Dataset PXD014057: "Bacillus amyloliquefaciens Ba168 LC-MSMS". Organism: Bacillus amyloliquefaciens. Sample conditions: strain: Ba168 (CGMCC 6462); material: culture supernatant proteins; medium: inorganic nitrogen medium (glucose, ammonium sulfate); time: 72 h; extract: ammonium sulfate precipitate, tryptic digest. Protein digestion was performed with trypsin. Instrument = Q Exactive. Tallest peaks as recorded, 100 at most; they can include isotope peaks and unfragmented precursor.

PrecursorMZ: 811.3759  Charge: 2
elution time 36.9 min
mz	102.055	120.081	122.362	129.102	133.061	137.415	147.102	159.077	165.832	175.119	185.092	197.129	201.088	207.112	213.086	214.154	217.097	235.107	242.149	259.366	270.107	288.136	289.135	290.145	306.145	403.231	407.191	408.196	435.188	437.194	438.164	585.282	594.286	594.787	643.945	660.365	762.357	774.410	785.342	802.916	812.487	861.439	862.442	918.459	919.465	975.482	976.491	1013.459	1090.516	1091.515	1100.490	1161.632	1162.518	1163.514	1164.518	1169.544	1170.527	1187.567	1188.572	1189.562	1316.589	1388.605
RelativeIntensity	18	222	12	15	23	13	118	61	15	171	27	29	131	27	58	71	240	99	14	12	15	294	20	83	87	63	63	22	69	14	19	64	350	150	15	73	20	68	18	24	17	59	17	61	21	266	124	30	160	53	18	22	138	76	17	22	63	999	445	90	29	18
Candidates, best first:
* FSAEPDGGSNGTVIDR, probability 99%
Chemical formula: C67H104N20O27; Calculated monoisotopic mass: 1620.7380 Da; Precursor mass error: -0.5 ppm; Share of listed intensity explained: 84%; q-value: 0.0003; Order taken from the database: F1-S2, G11-V13
Ions assigned: 175.119 -> y1; 290.145 -> y2; 403.231 -> y3; 660.365 -> y6; 774.410 -> y7; 861.439 -> y8; 918.459 -> y9; 975.482 -> y10; 1090.516 -> y11; 1187.567 -> y12; 594.286 -> y12^2+; 1316.589 -> y13; 235.107 -> b2; 306.145 -> b3; 435.188 -> b4; 1169.544 -> y12-18; 1170.527 -> y12-17; 585.282 -> y12-18^2+; 217.097 -> b2-18; 288.136 -> b3-18; 207.112 -> a2; 407.191 -> a4; 159.077 -> int. SA; 185.092 -> int. PD-28; 201.088 -> int. AE; 213.086 -> int. PD; 270.107 -> int. PDG; 102.055 -> immonium E; 120.081 -> immonium F; 408.196 -> a4 13C; 594.787 -> y12^2+ 13C; 862.442 -> y8 13C; 919.465 -> y9 13C; 976.491 -> y10 13C; 1091.515 -> y11 13C; 1188.572 -> y12 13C